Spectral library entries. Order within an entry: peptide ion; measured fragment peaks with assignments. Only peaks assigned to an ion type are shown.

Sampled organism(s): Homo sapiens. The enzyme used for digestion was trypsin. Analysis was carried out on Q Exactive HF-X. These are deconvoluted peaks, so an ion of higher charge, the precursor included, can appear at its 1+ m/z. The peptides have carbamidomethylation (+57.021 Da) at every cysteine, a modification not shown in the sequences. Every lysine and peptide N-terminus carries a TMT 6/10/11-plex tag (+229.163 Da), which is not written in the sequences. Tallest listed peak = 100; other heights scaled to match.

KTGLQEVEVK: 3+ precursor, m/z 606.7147
230.170 ... 62 (intact tag)
376.276 ... 37 (y1)
475.344 ... 16 (y2)
604.388 ... 18 (y3)
703.456 ... 11 (y4)
745.498 ... 14 (b3)
830.587 ... 22 (a4)
832.499 ... 8 (y5)
858.582 ... 13 (b4)
958.645 ... 13 (a5)
986.641 ... 28 (b5)
1087.689 ... 15 (a6)
1115.684 ... 46 (b6)
1214.754 ... 15 (b7)
1343.796 ... 23 (b8)
1818.138 ... 100 (precursor)
Estimated probability: 99%

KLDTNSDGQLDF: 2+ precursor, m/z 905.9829
101.071 ... 11 (Q immonium)
120.081 ... 8 (F immonium)
166.086 ... 10 (y1)
186.087 ... 11 (int. GQ)
201.123 ... 6 (int. LD-CO)
229.118 ... 12 (int. LD)
230.170 ... 41 (intact tag)
281.113 ... 15 (y2)
301.114 ... 5 (int. DGQ)
559.433 ... 7 (a1)
587.428 ... 19 (b1)
672.517 ... 6 (a2)
700.511 ... 10 (b2)
815.538 ... 92 (b3)
916.586 ... 9 (b4)
1002.635 ... 8 (a5)
1030.629 ... 24 (b5)
1089.666 ... 10 (a6)
1117.660 ... 14 (b6)
1215.663 ... 6 (b7-NH3)
1232.689 ... 100 (b7)
1289.710 ... 50 (b8)
1389.773 ... 52 (a9)
1400.744 ... 8 (b9-NH3)
1417.768 ... 67 (b9)
1530.852 ... 7 (b10)
1628.855 ... 7 (b11-NH3)
1645.878 ... 20 (b11)
1810.958 ... 20 (precursor)
Estimated probability: 99%